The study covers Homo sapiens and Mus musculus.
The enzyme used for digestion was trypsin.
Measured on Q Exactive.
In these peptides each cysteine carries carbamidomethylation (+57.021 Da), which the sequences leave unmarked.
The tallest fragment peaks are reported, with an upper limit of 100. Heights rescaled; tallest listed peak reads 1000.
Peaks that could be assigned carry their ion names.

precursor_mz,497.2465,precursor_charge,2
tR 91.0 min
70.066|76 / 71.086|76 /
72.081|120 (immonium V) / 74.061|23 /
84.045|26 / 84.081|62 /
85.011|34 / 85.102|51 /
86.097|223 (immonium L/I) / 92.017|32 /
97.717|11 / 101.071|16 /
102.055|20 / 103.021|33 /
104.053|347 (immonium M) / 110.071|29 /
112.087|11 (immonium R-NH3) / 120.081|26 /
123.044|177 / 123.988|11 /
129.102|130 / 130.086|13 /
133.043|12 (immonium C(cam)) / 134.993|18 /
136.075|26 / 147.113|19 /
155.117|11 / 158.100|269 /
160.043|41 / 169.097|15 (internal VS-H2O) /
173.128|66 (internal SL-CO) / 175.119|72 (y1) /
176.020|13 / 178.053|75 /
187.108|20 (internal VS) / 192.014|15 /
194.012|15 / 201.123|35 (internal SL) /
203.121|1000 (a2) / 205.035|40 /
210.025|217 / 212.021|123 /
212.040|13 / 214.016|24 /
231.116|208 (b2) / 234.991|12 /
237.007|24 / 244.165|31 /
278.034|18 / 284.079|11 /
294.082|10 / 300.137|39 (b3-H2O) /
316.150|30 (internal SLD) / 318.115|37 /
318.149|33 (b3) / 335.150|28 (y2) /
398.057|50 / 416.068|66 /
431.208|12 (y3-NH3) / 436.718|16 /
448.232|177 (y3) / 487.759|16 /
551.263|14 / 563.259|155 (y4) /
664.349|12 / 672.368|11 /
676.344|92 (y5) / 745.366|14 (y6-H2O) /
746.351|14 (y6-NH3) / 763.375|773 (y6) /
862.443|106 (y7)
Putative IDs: {"MVSLDICR": "99%"}
Modifications: only the fixed ones; Molecular formula: C40H72N12O13S2; Matched intensity: 63%; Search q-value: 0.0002; Measured neutral mass: 992.478 Da